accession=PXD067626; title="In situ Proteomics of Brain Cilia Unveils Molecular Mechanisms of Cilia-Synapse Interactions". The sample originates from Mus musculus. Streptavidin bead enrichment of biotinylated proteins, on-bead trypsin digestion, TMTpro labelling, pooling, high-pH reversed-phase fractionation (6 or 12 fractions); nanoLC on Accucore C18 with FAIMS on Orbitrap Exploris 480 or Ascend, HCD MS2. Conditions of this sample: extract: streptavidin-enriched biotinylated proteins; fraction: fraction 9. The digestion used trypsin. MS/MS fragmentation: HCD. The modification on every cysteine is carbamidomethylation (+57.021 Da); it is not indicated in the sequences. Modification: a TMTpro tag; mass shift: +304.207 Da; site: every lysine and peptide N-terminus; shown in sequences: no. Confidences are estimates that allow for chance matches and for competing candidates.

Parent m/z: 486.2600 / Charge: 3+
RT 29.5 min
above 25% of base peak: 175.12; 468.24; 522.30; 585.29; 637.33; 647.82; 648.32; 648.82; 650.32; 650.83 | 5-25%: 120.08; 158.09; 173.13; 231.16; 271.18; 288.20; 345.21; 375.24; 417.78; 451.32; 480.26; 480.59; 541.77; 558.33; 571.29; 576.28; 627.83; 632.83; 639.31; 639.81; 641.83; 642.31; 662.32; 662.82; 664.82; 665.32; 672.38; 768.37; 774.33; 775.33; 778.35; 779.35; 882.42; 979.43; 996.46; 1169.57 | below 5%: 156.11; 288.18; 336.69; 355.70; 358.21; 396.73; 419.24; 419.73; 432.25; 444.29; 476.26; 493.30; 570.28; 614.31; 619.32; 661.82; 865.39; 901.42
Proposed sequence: RNNMDFSIR
Certainty: very strong, 99%
Modifications: only the fixed ones; Chemical formula: C55[13C]7H102N18[15N]2O18S; Error: +0.3 ppm; Intensity explained: 52%; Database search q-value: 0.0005; Precursor neutral mass: 1455.758 Da
Ions assigned: 120.08 is imm. F, 158.09 is y1-NH3, 175.12 is y1, 231.16 is b1++, 271.18 is y2-NH3, 288.18 is b2++, 288.20 is y2, 336.69 is b3-NH3++, 345.21 is b3++, 358.21 is y3-NH3, 375.24 is y3, 468.24 is b5++, 480.26 is parent-H2O+++, 480.59 is parent-NH3+++, 522.30 is y4, 541.77 is b6++, 558.33 is b2-NH3, 576.28 is b7-H2O++, 585.29 is b7++, 619.32 is y5-H2O, 632.83 is b8-H2O++, 637.33 is y5, 641.83 is b8++, 672.38 is b3-NH3, 768.37 is y6, 865.39 is y7-NH3, 882.42 is y7, 979.43 is y8-NH3, 996.46 is y8, 1169.57 is b7